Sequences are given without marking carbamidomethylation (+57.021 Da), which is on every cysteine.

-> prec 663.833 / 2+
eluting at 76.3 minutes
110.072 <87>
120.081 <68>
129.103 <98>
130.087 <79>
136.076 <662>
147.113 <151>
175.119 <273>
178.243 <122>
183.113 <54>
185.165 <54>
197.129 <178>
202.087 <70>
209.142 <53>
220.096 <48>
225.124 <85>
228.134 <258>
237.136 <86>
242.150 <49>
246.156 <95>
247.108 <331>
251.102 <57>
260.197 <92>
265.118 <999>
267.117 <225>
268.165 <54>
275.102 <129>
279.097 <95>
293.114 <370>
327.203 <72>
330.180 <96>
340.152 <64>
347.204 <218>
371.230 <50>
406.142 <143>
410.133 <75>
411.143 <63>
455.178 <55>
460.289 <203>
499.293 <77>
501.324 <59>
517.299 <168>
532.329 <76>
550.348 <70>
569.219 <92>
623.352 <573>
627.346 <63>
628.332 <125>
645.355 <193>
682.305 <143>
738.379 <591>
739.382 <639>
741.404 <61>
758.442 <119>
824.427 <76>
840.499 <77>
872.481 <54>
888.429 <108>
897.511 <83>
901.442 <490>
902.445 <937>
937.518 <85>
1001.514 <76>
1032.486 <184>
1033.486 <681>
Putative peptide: (-17.03)-QLDDNLQEQLK
Est. probability: 99%
Also possible: n/a
Chemical formula: C56H91N15O22
Bond coverage: 8 of 10
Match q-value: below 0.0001
Observed mass: 1325.651 Da
Order not fixed by the main ion series: Q1-L2, E8-Q9
Ion assignments: y1-H2O (129.103) | y1-NH3 (130.087) | y1 (147.113) | a2 (197.129) | b2 (225.124) | y2 (260.197) | b3 (340.152) | y3-NH3 (371.230) | b4 (455.178) | y4-H2O (499.293) | y4 (517.299) | b5 (569.219) | y5-H2O (627.346) | y5-NH3 (628.332) | y5 (645.355) | b6 (682.305) | y6 (758.442) | y7 (872.481)
Probable second peptide in the scan: EYMYDYLTAR (2+, m/z 662.80): y1 (175.119) | y2 (246.156) | b2 (293.114) | y3 (347.204) | y4 (460.289) | y5 (623.352) | y6 (738.379) | y7 (901.442) | y8 (1032.486)

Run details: Sample origin: Moorella thermoacetica ATCC 39073. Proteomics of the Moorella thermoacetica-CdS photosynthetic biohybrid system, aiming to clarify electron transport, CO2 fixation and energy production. Recorded for this sample: strain: ATCC 39073. Protease used: trypsin. Spectra were recorded on Orbitrap Fusion Lumos using HCD fragmentation.